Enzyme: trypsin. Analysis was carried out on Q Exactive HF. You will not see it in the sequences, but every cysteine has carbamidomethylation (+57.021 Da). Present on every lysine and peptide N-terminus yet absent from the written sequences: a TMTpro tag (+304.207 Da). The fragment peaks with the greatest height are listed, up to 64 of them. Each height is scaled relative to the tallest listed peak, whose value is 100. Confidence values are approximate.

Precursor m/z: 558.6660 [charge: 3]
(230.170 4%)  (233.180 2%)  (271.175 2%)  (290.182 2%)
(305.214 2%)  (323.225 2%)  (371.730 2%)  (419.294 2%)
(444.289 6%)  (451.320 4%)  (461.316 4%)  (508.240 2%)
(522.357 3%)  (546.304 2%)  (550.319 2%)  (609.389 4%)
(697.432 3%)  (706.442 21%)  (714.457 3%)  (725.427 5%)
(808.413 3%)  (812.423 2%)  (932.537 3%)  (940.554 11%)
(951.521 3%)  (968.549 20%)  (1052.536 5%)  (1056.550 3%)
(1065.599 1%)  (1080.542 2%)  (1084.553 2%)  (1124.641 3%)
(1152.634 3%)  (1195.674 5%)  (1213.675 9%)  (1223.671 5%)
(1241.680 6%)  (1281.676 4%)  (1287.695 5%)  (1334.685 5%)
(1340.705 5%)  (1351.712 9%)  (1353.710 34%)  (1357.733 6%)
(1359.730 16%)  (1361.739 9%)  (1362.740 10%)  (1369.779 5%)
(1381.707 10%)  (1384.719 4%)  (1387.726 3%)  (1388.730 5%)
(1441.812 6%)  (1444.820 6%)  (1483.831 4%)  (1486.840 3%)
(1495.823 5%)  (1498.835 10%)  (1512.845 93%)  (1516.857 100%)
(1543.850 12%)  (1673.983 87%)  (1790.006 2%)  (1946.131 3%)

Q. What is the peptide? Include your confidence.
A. RPPSPEPSAK
Estimated confidence: very strong, 99%

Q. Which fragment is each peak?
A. 271.18 [b2-NH3^2], 305.21 [tag ion], 371.73 [b4^2], 451.32 [y1], 461.32 [b1], 522.36 [y2], 609.39 [y3], 706.44 [y4], 725.43 [b4-NH3], 932.54 [y6], 940.55 [a6], 951.52 [b6-NH3], 968.55 [b6], 1065.60 [b7], 1124.64 [a8], 1152.63 [b8], 1195.67 [y9-H2O], 1213.68 [y9], 1223.67 [b9], 1673.98 [precursor]

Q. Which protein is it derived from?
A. Spectrin beta chain (Sptbn1, A6JQC5), residues 2099 to 2108.

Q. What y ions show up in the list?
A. y1, y2, y3, y4, y6 and y9.

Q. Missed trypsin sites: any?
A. Count: 0.

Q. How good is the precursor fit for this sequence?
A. The m/z calculates to 558.6659, so the error is +0.3 ppm.